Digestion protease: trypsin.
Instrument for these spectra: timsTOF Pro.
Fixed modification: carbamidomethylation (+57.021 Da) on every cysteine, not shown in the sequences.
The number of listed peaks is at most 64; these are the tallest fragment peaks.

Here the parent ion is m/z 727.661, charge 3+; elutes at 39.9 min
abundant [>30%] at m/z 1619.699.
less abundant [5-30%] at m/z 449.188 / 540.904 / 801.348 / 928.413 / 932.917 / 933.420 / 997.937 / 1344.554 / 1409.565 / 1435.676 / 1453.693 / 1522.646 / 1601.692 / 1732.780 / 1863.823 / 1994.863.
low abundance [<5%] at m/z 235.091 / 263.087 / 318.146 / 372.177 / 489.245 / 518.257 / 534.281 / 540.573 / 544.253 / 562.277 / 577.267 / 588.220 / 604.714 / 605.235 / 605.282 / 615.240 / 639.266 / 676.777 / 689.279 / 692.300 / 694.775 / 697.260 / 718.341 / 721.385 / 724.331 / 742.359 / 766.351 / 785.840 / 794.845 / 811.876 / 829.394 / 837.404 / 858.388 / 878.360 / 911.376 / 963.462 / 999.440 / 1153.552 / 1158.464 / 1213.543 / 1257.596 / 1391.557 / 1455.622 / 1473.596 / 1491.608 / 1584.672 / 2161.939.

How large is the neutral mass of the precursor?
2179.961 Da; that is (m/z − 1.00728) times 3.

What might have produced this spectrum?
SVMMLPIGGHDDGEHSQNEK
Confidence in the match: 0.99

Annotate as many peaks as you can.
  235.091 internal MM-CO
  263.087 internal MM
  318.146 b_3
  449.188 b_4
  518.257 y_4
  534.281 a_5
  544.253 b_5-H2O
  562.277 b_5
  577.267 internal PIGGHD
  605.282 y_5
  639.266 y_11-H2O++
  676.777 y_12++
  724.331 y_6-H2O
  801.348 y_15-H2O++
  858.388 y_16-NH3++
  911.376 y_8-NH3
  928.413 y_8
  997.937 y_18++
  1158.464 y_10
  1391.557 y_13-H2O
  1409.565 y_13
  1522.646 y_14
  1601.692 y_15-H2O
  1619.699 y_15
  1732.780 y_16
  1863.823 y_17
  1994.863 y_18

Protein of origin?
Peptidase M20 dimerisation domain-containing protein (LOC110485134, A0A8C7LW56, Oncorhynchus mykiss), residues 466 to 485 (other genes whose proteins hold it: 4).

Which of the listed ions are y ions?
y4, y5, y8, y10, y12, y13, y14, y15, y16, y17 and y18.